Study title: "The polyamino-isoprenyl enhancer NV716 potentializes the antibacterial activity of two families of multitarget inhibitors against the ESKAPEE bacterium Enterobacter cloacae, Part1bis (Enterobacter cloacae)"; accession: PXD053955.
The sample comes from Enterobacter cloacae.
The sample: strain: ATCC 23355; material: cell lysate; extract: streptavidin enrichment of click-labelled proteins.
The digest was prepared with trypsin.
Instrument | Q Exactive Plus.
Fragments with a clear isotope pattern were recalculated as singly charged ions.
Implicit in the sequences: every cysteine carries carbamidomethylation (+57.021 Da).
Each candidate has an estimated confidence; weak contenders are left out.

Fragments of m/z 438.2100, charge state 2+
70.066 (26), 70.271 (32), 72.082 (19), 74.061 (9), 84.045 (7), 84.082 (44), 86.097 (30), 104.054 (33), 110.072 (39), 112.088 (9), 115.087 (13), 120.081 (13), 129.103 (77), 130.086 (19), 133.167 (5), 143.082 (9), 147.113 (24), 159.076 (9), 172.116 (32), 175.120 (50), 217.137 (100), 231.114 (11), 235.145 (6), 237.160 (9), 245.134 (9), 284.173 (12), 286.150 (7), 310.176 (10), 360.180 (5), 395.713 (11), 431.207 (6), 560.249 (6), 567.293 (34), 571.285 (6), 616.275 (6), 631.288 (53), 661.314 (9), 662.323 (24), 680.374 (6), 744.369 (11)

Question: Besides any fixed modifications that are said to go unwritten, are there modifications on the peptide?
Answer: Yes. On the peptide: oxidation on M5.

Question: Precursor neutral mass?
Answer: With 1.00728 as the proton mass, (m/z − 1.00728) × 2 = 874.405 Da.

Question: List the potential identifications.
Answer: MIAEM(ox)HK
Posterior probability: 0.99

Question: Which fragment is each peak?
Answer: 84.045 Imm-E-H2O, 84.082 Imm-K-NH3, 86.097 Imm-L/I, 104.054 Imm-M, 110.072 Imm-H, 129.103 y1-H2O, 130.086 y1-NH3, 147.113 y1, 217.137 a2, 245.134 b2, 284.173 y2, 431.207 y3, 560.249 y4, 567.293 y5-CH4SO, 631.288 y5, 680.374 y6-CH4SO, 744.369 y6

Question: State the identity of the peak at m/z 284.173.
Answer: Identity of m/z 284.173: y2 - the last 2 residues (HK), charge 1+.

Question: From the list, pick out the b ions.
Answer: b2.